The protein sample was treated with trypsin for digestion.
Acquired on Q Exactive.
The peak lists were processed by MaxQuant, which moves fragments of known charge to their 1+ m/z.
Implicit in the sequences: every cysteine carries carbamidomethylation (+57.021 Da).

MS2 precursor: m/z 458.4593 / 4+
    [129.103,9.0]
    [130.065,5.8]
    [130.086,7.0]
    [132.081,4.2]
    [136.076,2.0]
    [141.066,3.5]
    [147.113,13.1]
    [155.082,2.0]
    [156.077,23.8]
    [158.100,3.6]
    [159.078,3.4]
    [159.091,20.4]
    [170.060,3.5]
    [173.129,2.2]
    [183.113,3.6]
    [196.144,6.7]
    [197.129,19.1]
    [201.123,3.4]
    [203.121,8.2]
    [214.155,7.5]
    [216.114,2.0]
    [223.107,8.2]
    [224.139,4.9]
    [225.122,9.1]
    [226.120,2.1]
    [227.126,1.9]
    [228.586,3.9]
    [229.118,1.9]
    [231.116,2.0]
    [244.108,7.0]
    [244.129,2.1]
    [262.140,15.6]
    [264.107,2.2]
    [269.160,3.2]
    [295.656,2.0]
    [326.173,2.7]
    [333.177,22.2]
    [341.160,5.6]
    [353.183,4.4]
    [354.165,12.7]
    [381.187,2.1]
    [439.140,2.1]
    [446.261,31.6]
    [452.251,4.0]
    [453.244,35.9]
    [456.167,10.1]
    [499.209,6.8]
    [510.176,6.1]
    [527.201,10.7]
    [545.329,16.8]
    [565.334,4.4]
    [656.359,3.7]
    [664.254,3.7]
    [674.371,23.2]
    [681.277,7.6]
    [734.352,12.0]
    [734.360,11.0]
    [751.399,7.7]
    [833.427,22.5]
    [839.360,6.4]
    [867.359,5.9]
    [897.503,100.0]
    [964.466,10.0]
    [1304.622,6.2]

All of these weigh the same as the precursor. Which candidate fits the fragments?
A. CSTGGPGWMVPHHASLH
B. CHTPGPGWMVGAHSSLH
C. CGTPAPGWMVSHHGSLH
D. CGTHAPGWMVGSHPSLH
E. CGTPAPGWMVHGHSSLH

CGTHAPGWMVGSHPSLH, labeled D.

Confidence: 0.99
Annotated peaks: 156.077: y1, 159.091: imm W, 226.120: int(APG), 227.126: y4++, 228.586: b4++, 244.129: int(VGS), 264.107: b5++, 269.160: y2, 295.656: y5++, 341.160: int(PGW), 381.187: int(VGSH), 453.244: y4, 456.167: b4, 499.209: a5, 527.201: b5, 681.277: b7, 734.360: y7, 833.427: y8, 839.360: a8, 867.359: b8, 964.466: y9, 1304.622: y12